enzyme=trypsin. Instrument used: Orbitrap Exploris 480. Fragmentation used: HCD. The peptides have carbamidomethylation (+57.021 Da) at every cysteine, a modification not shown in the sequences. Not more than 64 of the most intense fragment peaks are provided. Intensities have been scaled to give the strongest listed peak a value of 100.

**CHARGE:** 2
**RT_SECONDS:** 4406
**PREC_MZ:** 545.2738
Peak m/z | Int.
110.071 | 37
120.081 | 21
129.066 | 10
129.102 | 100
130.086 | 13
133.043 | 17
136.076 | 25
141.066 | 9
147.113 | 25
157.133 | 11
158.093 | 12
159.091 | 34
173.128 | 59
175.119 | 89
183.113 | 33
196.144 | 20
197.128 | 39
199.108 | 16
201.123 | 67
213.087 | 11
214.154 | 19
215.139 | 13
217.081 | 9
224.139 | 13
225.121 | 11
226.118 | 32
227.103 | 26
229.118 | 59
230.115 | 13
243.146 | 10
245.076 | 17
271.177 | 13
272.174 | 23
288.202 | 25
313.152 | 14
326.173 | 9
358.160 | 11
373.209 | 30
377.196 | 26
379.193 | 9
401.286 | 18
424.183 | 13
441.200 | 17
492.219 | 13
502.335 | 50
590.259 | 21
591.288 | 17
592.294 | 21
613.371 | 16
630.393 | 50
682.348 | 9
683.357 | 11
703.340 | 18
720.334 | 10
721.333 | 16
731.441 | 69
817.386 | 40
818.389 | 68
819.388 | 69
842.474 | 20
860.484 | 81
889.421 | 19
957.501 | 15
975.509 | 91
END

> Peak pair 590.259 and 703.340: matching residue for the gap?
A gap of 113.081 fits leucine or isoleucine (L/I), residue mass 113.084.

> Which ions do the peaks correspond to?
147.11 → y1
373.21 → y3
590.26 → y5
703.34 → y6
889.42 → y7
201.12 → b2
129.10 → y1-H2O
130.09 → y1-NH3
183.11 → b2-H2O
173.13 → a2
133.04 → imm C(cam)
159.09 → imm W

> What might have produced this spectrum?
TVWLGCPEK
Probability correct: 99%
Probable second peptide in the scan: LDETQTLLR, charge 2, m/z 544.80; its peaks: y1 175.12, b2 229.12, y2 288.20, b3 358.16, y3 401.29, y4 502.34, y5 630.39, y6 731.44, y7 860.48, y8 975.51